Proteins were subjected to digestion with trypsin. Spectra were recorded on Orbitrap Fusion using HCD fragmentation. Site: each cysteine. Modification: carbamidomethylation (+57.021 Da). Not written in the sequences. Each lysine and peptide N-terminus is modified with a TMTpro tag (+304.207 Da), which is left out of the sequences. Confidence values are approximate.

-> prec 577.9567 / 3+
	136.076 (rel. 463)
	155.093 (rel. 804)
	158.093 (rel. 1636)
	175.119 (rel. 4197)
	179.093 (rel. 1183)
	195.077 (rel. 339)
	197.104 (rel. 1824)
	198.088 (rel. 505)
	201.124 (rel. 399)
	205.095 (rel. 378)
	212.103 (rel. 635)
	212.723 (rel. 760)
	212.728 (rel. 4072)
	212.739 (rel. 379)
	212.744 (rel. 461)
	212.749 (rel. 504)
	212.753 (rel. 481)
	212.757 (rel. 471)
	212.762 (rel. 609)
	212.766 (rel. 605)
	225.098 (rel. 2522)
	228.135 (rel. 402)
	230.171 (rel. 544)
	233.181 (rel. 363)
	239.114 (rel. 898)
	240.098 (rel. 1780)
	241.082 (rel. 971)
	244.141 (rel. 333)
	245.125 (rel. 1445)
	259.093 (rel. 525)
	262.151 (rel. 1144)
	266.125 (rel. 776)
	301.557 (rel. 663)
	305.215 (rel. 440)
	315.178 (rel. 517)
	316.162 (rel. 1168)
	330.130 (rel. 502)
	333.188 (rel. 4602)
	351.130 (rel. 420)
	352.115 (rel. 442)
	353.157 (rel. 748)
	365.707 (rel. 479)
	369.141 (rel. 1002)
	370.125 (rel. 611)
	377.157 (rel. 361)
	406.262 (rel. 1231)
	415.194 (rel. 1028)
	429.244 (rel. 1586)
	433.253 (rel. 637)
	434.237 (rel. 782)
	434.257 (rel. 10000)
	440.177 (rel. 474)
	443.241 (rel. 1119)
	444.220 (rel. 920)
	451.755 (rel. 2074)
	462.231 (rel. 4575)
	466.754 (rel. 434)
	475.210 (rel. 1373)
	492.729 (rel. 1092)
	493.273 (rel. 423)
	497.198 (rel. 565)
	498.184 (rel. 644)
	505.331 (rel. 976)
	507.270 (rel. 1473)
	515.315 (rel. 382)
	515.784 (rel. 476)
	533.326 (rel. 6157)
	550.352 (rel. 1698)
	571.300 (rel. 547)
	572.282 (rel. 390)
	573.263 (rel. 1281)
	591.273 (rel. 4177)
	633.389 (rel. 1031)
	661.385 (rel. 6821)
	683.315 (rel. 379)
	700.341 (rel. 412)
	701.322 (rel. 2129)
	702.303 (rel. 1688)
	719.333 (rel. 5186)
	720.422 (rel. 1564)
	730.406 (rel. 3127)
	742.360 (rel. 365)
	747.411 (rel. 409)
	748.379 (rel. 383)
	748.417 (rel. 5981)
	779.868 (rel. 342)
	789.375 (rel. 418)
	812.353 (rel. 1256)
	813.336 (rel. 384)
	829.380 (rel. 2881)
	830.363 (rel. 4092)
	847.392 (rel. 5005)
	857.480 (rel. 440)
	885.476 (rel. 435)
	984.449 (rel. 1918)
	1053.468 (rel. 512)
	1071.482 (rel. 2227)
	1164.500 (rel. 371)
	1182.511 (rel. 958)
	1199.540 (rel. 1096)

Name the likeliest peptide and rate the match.
1. EVQSHQQEEASR [high, 99%]

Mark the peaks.
175.119: y1
262.151: y2
333.188: y3
462.231: y4
591.273: y5
719.333: y6
847.392: y7
984.449: y8
492.729: y8++
1071.482: y9
1199.540: y10
434.257: b1
533.326: b2
661.385: b3
748.417: b4
885.476: b5
443.241: b5++
507.270: b6++
571.300: b7++
700.341: b9++
158.093: y1-NH3
244.141: y2-H2O
245.125: y2-NH3
315.178: y3-H2O
316.162: y3-NH3
444.220: y4-H2O
573.263: y5-H2O
701.322: y6-H2O
702.303: y6-NH3
829.380: y7-H2O
830.363: y7-NH3
415.194: y7-H2O++
1053.468: y9-H2O
1182.511: y10-NH3
515.315: b2-H2O
730.406: b4-H2O
434.237: b5-H2O++
406.262: a1
505.331: a2
633.389: a3
720.422: a4
857.480: a5
572.282: precursor-NH3+++
197.104: int(SH-CO)
225.098: int(SH)
228.135: int(VQ)
241.082: int(EE-H2O)
259.093: int(EE)
266.125: int(HQ)
330.130: int(EEA)
353.157: int(QSH)
305.215: intact tag

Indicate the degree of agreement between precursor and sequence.
Calculated m/z: 577.9576; error: -1.5 ppm.

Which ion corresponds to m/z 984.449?
That peak, m/z 984.449, is y8: the last 8 residues (HQQEEASR), charge 1+.

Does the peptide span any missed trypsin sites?
Count: 0.